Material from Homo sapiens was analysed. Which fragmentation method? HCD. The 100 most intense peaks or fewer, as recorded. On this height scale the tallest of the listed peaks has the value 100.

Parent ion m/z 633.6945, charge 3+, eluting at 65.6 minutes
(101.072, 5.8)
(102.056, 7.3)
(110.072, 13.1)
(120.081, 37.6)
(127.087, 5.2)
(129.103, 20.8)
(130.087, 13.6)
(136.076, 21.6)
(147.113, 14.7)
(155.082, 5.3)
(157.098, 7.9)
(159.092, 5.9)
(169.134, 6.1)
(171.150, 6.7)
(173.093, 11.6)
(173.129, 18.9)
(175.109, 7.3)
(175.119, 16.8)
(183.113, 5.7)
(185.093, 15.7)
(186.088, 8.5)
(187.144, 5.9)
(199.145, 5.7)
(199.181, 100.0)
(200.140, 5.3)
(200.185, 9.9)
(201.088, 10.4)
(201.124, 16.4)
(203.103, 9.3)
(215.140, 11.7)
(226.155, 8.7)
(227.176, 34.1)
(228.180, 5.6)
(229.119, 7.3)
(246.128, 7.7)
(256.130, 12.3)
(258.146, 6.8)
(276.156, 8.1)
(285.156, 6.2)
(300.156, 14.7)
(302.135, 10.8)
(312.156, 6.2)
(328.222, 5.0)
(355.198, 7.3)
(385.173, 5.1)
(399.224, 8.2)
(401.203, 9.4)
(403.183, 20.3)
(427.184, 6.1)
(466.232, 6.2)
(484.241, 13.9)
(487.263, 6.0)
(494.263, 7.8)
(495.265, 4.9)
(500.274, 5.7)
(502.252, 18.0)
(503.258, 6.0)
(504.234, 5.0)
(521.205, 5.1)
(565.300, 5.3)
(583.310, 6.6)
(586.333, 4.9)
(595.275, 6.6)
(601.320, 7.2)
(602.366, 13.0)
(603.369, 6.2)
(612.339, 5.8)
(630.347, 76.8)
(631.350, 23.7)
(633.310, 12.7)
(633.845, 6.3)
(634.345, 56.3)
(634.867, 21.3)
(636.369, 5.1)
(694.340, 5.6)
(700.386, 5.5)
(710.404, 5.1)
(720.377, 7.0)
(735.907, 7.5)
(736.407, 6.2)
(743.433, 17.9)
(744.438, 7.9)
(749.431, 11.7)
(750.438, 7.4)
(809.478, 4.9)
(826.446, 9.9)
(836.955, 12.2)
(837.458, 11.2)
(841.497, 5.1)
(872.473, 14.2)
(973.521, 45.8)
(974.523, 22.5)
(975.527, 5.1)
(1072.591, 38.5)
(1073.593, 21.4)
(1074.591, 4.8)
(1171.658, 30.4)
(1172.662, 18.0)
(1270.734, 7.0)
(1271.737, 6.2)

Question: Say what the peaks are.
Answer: 147.113 [y(1) +K] | 276.156 [y(2) +E] | 203.103 [y(3)++ +E] | 630.347 [y(5) +PK] | 743.433 [y(6) +I] | 872.473 [y(7) +E] | 973.521 [y(8) +T] | 487.263 [y(8)++] | 1072.591 [y(9) +V] | 1171.658 [y(10) +V] | 586.333 [y(10)++] | 1270.734 [y(11) +V] | 700.386 [y(12)++ +E] | 735.907 [y(13)++ +A] | 836.955 [y(15)++ +TT] | 227.176 [b(2) +LL] | 328.222 [b(3) +T] | 129.103 [y(1)-H2O] | 130.087 [y(1)-NH3] | 258.146 [y(2)-H2O] | 612.339 [y(5)-H2O] | 710.404 [b(7)-H2O] | 809.478 [b(8)-H2O] | 199.181 [a(2)] | 155.082 [int. TA-H2O] | 171.150 [int. VV-CO] | 173.093 [int. TA] | 173.129 [int. VT-CO] | 183.113 [int. VT-H2O] | 187.144 [int. LT-CO] | 199.145 [int. VV] | 201.088 [int. AE] | 201.124 [int. VT] | 215.140 [int. LT] | 226.155 [int. PK] | 229.119 [int. EV] | 300.156 [int. AEV] | 302.135 [int. TAE] | 355.198 [int. PKE] | 399.224 [int. AEVV] | 401.203 [int. TAEV] | 403.183 [int. TTAE] | 484.241 [int. PKEE] | 102.056 [Imm-E] | 200.185 [a(2) M+1] | 228.180 [b(2) M+1] | 631.350 [y(5) M+1] | 736.407 [y(13)++ M+1] | 744.438 [y(6) M+1] | 837.458 [y(15)++ M+1] | 974.523 [y(8) M+1] | 975.527 [y(8) M+2] | 1073.593 [y(9) M+1] | 1074.591 [y(9) M+2] | 1172.662 [y(10) M+1] | 1271.737 [y(11) M+1]

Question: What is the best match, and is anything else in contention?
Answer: LLTTAEVVVTEIPKEEK (98%)

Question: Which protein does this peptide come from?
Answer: 60 kDa heat shock protein, mitochondrial (HSPD1, P10809), residues 538 to 554.

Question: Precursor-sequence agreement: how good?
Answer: Calculated m/z 633.6943 implies an error of +0.2 ppm.